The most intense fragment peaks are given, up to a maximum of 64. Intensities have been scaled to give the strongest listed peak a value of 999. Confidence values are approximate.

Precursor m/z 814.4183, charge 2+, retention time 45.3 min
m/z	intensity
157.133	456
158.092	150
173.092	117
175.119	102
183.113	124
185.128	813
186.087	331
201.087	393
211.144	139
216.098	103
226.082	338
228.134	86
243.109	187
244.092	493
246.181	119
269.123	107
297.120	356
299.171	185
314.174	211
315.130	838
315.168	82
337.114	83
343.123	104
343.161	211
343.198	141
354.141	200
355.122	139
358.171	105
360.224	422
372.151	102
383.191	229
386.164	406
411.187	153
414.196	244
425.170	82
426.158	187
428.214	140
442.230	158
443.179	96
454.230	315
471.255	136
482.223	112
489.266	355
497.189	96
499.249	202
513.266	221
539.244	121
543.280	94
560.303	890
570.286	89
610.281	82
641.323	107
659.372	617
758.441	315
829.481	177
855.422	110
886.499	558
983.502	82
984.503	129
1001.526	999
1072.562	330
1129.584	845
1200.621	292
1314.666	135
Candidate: IAENAGAN[Deamidated]GAVVAENVK
How sure: high
Also possible: -
Backbone bonds with an ion: 14 of 16
Ions assigned:
157.133	456	a_2+
158.092	150	internal-NA-CO
173.092	117	internal-AE-CO
175.119	102	unassigned
183.113	124	unassigned
185.128	813	b_2+
186.087	331	internal-NA
201.087	393	internal-AE
211.144	139	unassigned
216.098	103	internal-EN-CO
226.082	338	internal-EN-H2O
228.134	86	internal-GAV
243.109	187	internal-NAG
244.092	493	internal-EN
246.181	119	y_2+
269.123	107	unassigned
297.120	356	internal-AEN-H2O
299.171	185	unassigned
314.174	211	b_3+
315.130	838	internal-AEN
315.168	82	unassigned
337.114	83	unassigned
343.123	104	unassigned
343.161	211	internal-ENV
343.198	141	y_3-NH3+
354.141	200	unassigned
355.122	139	unassigned
358.171	105	unassigned
360.224	422	y_3+
372.151	102	internal-ENAG
383.191	229	unassigned
386.164	406	internal-AENA
411.187	153	b_4-NH3+
414.196	244	internal-VAEN
425.170	82	unassigned
426.158	187	unassigned
428.214	140	b_4+
442.230	158	unassigned
443.179	96	unassigned
454.230	315	unassigned
471.255	136	y_4-H2O+
482.223	112	b_5-NH3+
489.266	355	y_4+
497.189	96	unassigned
499.249	202	b_5+
513.266	221	unassigned
539.244	121	b_6-NH3+
543.280	94	y_5-NH3+
560.303	890	y_5+
570.286	89	unassigned
610.281	82	b_7-NH3+
641.323	107	unassigned
659.372	617	y_6+
758.441	315	y_7+
829.481	177	y_8+
855.422	110	unassigned
886.499	558	y_9+
983.502	82	unassigned
984.503	129	y_10-NH3+
1001.526	999	y_10+
1072.562	330	y_11+
1129.584	845	y_12+
1200.621	292	y_13+
1314.666	135	y_14+

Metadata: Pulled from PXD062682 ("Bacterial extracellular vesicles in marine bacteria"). The sample: organism: marine metagenome; setting: surface seawater, about 6 m depth, South Pacific Ocean. Protein digestion was performed with trypsin. Spectra were recorded on Q Exactive HF using HCD fragmentation.